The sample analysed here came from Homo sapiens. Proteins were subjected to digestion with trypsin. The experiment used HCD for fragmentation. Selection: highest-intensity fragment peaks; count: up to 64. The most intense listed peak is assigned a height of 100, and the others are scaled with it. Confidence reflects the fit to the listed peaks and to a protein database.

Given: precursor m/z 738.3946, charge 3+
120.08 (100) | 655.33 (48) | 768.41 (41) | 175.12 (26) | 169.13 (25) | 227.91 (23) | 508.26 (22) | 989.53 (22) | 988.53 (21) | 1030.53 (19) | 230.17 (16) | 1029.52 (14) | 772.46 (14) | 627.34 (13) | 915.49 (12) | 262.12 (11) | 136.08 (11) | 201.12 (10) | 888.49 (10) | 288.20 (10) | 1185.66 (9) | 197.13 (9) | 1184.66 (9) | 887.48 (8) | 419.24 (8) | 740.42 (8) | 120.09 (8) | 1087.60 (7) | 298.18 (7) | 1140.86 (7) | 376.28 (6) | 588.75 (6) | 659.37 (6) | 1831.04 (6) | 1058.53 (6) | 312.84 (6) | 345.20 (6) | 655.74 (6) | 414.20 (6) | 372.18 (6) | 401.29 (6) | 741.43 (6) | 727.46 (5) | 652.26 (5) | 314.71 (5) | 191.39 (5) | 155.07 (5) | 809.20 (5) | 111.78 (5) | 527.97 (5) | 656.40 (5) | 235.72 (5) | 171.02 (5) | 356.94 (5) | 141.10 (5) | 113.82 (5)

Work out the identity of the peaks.
* 120.08 = immonium F
* 136.08 = immonium Y
* 169.13 = internal PV-28
* 175.12 = y_1
* 197.13 = internal PV
* 201.12 = internal VT
* 230.17 = tag ion
* 262.12 = internal FN
* 288.20 = y_2
* 298.18 = internal PVT
* 345.20 = b_1
* 372.18 = internal IEE
* 401.29 = y_3
* 508.26 = b_2
* 627.34 = a_3
* 655.33 = b_3
* 659.37 = y_5
* 740.42 = a_4
* 768.41 = b_4
* 772.46 = y_6
* 887.48 = y_7
* 915.49 = b_5
* 988.53 = y_8
* 989.53 = y_8 isotope
* 1029.52 = b_6
* 1087.60 = y_9
* 1184.66 = y_10
* 1185.66 = y_10 isotope

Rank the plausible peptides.
1. (+229.16)-DYFLFNPVTDIEEIIR (confidence 99%)

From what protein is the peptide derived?
Mitochondrial adenyl nucleotide antiporter SLC25A24 (SLC25A24, Q6NUK1), residues 149 to 164.

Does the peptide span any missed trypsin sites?
No, none.